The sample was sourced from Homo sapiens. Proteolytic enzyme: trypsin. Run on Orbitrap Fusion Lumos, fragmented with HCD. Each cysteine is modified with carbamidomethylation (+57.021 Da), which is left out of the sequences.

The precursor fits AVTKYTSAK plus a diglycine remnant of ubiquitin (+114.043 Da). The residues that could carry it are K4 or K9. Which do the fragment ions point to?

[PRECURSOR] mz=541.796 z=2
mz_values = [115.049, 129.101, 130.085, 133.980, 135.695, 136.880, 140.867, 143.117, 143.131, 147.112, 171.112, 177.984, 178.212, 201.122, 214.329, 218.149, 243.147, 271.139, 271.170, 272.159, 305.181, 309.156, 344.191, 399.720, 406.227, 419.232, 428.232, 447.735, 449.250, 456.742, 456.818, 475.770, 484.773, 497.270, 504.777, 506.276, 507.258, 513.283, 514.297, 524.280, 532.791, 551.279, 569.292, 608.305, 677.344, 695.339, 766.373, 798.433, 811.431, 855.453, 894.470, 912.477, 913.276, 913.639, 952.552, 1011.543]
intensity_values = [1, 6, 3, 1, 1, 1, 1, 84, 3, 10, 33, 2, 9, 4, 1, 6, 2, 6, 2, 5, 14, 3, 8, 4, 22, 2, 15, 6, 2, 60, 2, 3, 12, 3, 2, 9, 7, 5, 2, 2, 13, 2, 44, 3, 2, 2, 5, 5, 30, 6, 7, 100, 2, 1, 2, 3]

AVTK(gg)YTSAK, with K4 as the site. Compatible with y3 at 305.181, y4 at 406.227 and y5 at 569.292: K4. Not compatible: K9.

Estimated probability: 0.99
Assignments: 147.112 y1 +K | 218.149 y2 +A | 305.181 y3 +S | 406.227 y4 +T | 569.292 y5 +Y | 811.431 y6 +K(gg) | 912.477 y7 +T | 456.742 y7^2+ | 1011.543 y8 +V | 506.276 y8^2+ | 171.112 b2 +AV | 272.159 b3 +T | 514.297 b4 +K(gg) | 129.101 y1-18 | 130.085 y1-17 | 201.122 y2-17 | 551.279 y5-18 | 894.470 y7-18 | 447.735 y7-18^2+ | 497.270 b4-17 | 143.117 a2 | 532.791 parent-18^2+ | 344.191 internal TK(gg) | 507.258 internal TK(gg)Y | 608.305 internal TK(gg)YT